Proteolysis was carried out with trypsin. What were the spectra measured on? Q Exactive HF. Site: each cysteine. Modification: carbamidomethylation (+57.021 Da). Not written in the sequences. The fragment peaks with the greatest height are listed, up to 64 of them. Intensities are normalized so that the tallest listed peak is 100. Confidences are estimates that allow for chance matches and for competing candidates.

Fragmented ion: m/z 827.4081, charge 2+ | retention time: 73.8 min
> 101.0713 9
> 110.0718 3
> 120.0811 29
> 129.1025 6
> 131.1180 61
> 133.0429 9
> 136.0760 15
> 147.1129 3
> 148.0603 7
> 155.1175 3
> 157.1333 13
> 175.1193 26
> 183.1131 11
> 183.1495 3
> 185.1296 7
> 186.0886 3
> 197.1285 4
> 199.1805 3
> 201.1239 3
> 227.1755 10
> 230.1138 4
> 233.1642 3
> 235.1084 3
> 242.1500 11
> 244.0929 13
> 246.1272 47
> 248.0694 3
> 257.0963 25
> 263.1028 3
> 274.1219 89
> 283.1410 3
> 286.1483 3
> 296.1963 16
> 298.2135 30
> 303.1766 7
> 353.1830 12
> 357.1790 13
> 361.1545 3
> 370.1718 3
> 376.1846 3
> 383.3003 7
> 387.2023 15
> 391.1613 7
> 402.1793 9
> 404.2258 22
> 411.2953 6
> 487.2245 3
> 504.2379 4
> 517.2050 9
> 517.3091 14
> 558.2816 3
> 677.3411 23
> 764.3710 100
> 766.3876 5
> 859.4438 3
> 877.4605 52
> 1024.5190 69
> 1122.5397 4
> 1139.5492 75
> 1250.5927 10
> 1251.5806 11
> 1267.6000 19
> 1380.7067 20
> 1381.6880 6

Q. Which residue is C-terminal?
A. Arginine (R)

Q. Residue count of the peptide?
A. Residues: 13.

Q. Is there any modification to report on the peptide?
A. No modifications to list.

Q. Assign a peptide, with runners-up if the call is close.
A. LCLQDFISCITQR
Posterior probability: 0.99

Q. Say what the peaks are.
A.
- 101.0713: imm. Q
- 120.0811: imm. F
- 133.0429: imm. C(cam)
- 175.1193: y1
- 183.1131: internal-IS-H2O
- 201.1239: internal-IS
- 230.1138: internal-TQ
- 235.1084: internal-DF-CO
- 242.1500: internal-LQ
- 244.0929: internal-QD
- 246.1272: a2
- 248.0694: internal-SC
- 263.1028: internal-DF
- 274.1219: b2
- 286.1483: y2-NH3
- 303.1766: y2
- 357.1790: internal-LQD
- 361.1545: internal-ISC
- 376.1846: internal-DFI
- 387.2023: b3
- 391.1613: internal-QDF
- 402.1793: internal-CLQ
- 404.2258: y3
- 517.2050: internal-CLQD
- 517.3091: y4
- 677.3411: y5
- 764.3710: y6
- 859.4438: y7-H2O
- 877.4605: y7
- 1024.5190: y8
- 1122.5397: y9-NH3
- 1139.5492: y9
- 1250.5927: b10
- 1267.6000: y10
- 1380.7067: y11

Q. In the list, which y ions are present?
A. y1, y2, y3, y4, y5, y6, y7, y8, y9, y10 and y11.